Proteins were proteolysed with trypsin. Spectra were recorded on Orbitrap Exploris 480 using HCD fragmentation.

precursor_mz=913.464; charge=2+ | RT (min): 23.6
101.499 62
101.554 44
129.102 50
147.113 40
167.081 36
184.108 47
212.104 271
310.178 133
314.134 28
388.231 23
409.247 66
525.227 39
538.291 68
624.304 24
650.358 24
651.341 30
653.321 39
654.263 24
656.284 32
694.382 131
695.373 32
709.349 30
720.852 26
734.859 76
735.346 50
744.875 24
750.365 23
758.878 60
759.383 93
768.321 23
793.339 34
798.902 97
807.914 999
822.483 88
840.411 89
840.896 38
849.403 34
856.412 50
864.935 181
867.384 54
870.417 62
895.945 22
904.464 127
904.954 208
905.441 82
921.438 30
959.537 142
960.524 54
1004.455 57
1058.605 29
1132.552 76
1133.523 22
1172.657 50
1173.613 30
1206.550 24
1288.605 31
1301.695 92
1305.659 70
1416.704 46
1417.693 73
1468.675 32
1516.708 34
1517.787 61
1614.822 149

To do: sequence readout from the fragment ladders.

The precursor appears at m/z 913.464 with charge 2+; its neutral mass is 1824.913 Da.

The y-ion series, read from the C-terminus, with a start of 19.018 (water plus a proton):
y1 147.113: +128.095 = K
y2 310.178: +163.065 = Y
y3 409.247: +99.069 = V
y4 538.291: +129.044 = E
y 694.382: +156.091 = a gap (could be R, or G + V, in either order)
y 822.483: +128.101 = K
y 959.537: +137.054 = H
y 1058.605: +99.068 = V
y 1172.657: +114.052 = N
y 1301.695: +129.038 = E
y 1416.704: +115.009 = D
y 1614.822: +198.118 = a gap (could be P + T, or V + V, in either order)
Difference between MH+ and the last y ion: 211.10 = a gap (could be N + P, in either order)

b series read N-terminus first; origin at a proton (1.007):
b2 212.104: +211.097 = a gap (could be N + P, in either order)
b 525.227: +313.123 = an unresolved gap
b 768.321: +243.094 = a gap (could be D + Q, or E + N, or G + W, in either order)
b 867.384: +99.063 = V
b 1004.455: +137.071 = H
b 1132.552: +128.097 = K
b 1417.693: +285.141 = a gap (could be E + R, or V + W, in either order)
Remainder from the last b ion to MH+ minus water: 390.22 = an unresolved gap

The steps fix [211.097][198.118]DENVHK[156.091]EVYK, where a mass stands for residues that they leave open.

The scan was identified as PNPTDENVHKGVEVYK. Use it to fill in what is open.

The gap of 211.097 is PN, calculated 211.096.
The gap of 198.118 is PT, calculated 198.100.
The gap of 156.091 is GV, calculated 156.090.
Peptide mass: 1824.901 Da (calculated).

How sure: 99%
Matched peaks: 807.914 [y14++], 212.104 [b2], 904.954 [p-NH3++], 864.935 [y15++], 1614.822 [y14], 959.537 [y8], 310.178 [y2], 694.382 [y6], 904.464 [p-H2O++], 798.902 [y14-H2O++], 759.383 [y13++], 1301.695 [y11], 840.411 [b15++], 822.483 [y7], 1132.552 [b10], 1417.693 [b13], 538.291 [y4], 409.247 [y3], 1517.787 [y13], 758.878 [b14++], 1004.455 [b9], 867.384 [b8], 1172.657 [y10], 129.102 [y1-H2O], 856.412 [y15-NH3++], 184.108 [a2], 1416.704 [y12], 147.113 [y1], 525.227 [b5], 709.349 [b13++], 651.341 [y11++], 1058.605 [y9], 314.134 [internal PTD], 750.365 [b14-NH3++], 768.321 [b7]